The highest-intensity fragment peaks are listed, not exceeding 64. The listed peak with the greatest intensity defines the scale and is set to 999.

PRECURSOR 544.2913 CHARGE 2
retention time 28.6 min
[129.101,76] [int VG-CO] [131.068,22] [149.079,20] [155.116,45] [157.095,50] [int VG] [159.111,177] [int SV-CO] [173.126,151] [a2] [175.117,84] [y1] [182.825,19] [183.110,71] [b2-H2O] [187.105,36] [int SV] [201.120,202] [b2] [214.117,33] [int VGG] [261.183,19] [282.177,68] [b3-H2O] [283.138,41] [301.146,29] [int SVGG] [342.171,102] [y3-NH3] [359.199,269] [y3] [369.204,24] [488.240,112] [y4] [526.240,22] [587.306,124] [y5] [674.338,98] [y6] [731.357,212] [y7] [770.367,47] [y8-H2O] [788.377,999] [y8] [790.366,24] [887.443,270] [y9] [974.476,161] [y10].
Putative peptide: LSVGGSVEPSR [0.99]
Modifications: none | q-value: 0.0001 | Neutral mass: 1086.568 Da | Order not shown by the fragments: P9-S10

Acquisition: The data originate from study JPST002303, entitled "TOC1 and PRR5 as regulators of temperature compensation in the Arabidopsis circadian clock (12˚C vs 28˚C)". The sample was obtained from Arabidopsis thaliana. The sample was digested using trypsin. Measured on Orbitrap Exploris 480 (HCD).